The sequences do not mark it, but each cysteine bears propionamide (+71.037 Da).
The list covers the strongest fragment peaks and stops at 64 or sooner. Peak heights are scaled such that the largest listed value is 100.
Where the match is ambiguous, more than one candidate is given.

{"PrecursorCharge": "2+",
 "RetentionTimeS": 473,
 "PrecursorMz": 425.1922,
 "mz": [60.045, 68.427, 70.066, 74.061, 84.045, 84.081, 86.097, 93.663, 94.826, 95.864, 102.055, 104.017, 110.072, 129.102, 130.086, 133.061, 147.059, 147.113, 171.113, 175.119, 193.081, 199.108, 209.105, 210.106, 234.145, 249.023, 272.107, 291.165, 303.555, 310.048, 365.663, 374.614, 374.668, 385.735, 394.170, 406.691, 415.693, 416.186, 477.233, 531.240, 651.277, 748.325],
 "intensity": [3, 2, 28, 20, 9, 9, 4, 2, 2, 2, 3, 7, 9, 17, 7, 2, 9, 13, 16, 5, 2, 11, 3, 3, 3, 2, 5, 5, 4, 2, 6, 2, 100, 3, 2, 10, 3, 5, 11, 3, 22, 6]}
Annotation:
y1+ +K: 147.113
y2+ +S: 234.145
y3+ +G: 291.165
y5+ +GE: 477.233
y6+ +C: 651.277
y7+ +P: 748.325
y7++: 374.668
b2+ +TP: 199.108
y1-H2O+: 129.102
y1-NH3+: 130.086
y7-H2O++: 365.663
a1+: 74.061
a2+: 171.113
precursor-H2O++: 416.186
int PC: 272.107
S immonium: 60.045
P immonium: 70.066
E-H2O immonium: 84.045
K-NH3 immonium: 84.081
E immonium: 102.055
Likeliest peptide: TPCGEGSK
Posterior probability: 0.99
Calculated monoisotopic mass: 848.3698 Da | Observed mass: 848.370 Da | Residues whose order the peaks leave open: G4-E5

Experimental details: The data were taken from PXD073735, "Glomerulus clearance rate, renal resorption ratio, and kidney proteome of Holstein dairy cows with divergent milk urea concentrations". The sample derives from Bos taurus. Experimental condition: strain: German Holstein; material: kidney cortex and medulla; medium: total mixed ration, 15% crude protein. The enzyme used for digestion was trypsin. Spectrometer: Q Exactive HF.